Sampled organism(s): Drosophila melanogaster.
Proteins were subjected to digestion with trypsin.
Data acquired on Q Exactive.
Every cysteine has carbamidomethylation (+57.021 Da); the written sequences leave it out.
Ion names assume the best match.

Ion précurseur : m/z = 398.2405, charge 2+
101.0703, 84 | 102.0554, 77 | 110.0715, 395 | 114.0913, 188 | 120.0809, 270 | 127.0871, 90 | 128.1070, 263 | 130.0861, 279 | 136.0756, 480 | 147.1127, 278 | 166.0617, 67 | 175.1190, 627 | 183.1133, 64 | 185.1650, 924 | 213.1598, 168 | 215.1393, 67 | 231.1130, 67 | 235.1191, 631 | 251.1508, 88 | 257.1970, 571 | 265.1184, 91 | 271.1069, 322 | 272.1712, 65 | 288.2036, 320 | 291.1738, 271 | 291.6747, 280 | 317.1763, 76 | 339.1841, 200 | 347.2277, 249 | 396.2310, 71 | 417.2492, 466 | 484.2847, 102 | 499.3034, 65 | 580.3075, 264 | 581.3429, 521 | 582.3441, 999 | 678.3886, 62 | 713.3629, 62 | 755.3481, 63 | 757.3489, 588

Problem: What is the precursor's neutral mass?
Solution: 794.466 Da, where the mass equals 2 times (m/z − 1.00728).

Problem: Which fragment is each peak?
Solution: 110.0715 -> immonium H, 130.0861 -> y1-NH3, 147.1127 -> y1, 215.1393 -> b2, 291.1738 -> y5 2+, 347.2277 -> y3, 484.2847 -> y4, 581.3429 -> y5

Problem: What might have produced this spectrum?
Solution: LTPHISK, probability 90%

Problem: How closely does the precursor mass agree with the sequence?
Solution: Theory gives m/z 398.2398; the error is then +1.8 ppm.

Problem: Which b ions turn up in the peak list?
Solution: b2.

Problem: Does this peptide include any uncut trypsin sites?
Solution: No missed cleavages.

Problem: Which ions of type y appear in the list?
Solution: y1, y3, y4 and y5.